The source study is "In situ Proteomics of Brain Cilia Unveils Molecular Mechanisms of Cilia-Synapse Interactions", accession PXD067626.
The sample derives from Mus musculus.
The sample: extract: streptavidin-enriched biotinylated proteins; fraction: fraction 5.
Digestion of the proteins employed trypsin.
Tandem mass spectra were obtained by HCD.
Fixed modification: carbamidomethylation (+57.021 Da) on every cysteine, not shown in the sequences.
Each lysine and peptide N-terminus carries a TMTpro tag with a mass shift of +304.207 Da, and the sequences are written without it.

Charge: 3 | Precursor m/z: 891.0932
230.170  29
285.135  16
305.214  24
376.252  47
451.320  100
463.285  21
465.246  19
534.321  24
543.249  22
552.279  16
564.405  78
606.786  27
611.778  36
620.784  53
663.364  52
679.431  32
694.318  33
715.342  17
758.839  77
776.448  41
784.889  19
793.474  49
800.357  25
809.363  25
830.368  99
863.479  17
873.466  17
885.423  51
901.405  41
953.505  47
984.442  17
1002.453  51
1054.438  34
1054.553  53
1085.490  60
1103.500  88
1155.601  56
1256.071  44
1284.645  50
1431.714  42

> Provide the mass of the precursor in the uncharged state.
Mass (neutral) 2670.258 Da, computed as (m/z − 1.00728) × 3.

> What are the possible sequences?
CSYDATTHFETTCNDIK (very strong)

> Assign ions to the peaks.
y1 +K (451.32); y2 +I (564.41); y3 +D (679.43); y4 +N (793.47); y5 +C (953.51); y6 +T (1054.55); y7 +T (1155.60); y8 +E (1284.65); y9 +F (1431.71); y10^2 +H (784.89); b1 +C (465.25); b2 +S (552.28); b3 +Y (715.34); b4 +D (830.37); b5 +A (901.41); b6 +T (1002.45); b7 +T (1103.50); b8^2 +H (620.78); b9^2 +F (694.32); b10^2 +E (758.84); b11^2 +T (809.36); b15^2 (1054.44); y4-17 (776.45); b6-18 (984.44); b7-18 (1085.49); b8-18^2 (611.78); b11-18^2 (800.36); prec-17^3 (885.42); HF internal (285.14); whole tag (305.21)

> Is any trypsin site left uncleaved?
The peptide contains none.

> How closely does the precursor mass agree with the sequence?
Since the calculated m/z is 891.0923, the error works out to +1.0 ppm.

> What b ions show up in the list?
b1, b2, b3, b4, b5, b6, b7, b8, b9, b10, b11 and b15.